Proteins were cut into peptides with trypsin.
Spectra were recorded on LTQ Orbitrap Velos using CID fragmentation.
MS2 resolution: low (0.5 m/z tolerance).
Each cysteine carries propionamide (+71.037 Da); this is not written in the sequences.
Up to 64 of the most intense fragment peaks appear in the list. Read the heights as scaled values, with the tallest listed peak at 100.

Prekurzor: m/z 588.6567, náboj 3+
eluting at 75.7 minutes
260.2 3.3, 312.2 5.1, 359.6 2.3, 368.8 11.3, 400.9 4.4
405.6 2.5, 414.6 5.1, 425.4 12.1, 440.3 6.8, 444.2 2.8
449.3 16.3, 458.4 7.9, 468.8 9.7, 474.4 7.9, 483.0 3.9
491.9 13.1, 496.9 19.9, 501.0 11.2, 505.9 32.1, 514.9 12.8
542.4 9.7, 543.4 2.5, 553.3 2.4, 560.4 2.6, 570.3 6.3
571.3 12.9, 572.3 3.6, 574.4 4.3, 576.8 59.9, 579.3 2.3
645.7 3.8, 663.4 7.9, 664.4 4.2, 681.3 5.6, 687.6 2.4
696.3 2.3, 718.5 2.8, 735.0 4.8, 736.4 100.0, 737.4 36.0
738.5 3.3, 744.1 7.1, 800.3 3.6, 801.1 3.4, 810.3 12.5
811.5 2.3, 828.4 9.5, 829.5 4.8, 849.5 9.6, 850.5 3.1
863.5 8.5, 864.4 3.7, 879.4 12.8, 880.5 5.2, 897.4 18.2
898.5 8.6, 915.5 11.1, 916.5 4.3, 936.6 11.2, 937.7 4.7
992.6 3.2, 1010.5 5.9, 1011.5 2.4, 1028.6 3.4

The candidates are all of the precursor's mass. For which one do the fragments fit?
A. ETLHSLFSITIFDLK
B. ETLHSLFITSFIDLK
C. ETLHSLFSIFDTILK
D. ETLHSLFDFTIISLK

Candidate C, ETLHSLFSIFDTILK. Series b and y, matched ions: 15 for A, 7 for B, 18 for C and 7 for D.

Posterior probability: 99%
Identified fragments: 260.2 (y2), 368.8 (y6^2+), 425.4 (y7^2+), 449.3 (b8-18^2+), 458.4 (b8^2+), 468.8 (y8^2+), 474.4 (y4), 505.9 (b9-18^2+), 514.9 (b9^2+), 542.4 (y9^2+), 571.3 (y5-18), 663.4 (b6-18), 664.4 (b6-18 13C), 681.3 (b6), 718.5 (y6-18), 736.4 (y6), 737.4 (y6 13C), 828.4 (b7), 829.5 (b7 13C), 849.5 (y7), 850.5 (y7 13C), 897.4 (b8-18), 898.5 (b8-18 13C), 915.5 (b8), 916.5 (b8 13C), 936.6 (y8), 937.7 (y8 13C), 1010.5 (b9-18), 1011.5 (b9-18 13C), 1028.6 (b9)